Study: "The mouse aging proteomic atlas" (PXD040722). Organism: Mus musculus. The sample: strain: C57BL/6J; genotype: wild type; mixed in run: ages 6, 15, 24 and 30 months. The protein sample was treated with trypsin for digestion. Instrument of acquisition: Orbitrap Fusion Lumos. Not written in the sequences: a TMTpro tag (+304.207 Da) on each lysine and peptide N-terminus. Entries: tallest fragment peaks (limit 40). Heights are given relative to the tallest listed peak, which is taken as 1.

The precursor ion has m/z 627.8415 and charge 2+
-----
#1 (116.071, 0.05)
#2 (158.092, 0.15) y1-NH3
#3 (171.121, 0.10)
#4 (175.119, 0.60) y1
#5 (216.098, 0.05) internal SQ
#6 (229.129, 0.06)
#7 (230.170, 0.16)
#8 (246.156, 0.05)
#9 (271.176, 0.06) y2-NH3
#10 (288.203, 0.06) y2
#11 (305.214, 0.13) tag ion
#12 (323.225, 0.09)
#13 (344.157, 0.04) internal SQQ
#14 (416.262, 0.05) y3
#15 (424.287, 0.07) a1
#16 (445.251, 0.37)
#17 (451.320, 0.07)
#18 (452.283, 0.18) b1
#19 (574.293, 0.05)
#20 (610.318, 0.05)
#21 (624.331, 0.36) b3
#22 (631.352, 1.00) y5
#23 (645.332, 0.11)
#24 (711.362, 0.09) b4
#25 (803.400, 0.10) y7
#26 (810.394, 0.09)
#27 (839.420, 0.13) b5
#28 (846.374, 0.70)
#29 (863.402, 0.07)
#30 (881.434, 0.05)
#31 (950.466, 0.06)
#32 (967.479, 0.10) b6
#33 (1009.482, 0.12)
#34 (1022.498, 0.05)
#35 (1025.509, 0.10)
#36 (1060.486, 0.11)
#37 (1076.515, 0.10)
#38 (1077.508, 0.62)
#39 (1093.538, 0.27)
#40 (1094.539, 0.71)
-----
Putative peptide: FGDSQQLR 0.99
Precursor mass error: -0.4 ppm
Share of listed intensity explained: 43%
Residues the ladder does not order: G2-D3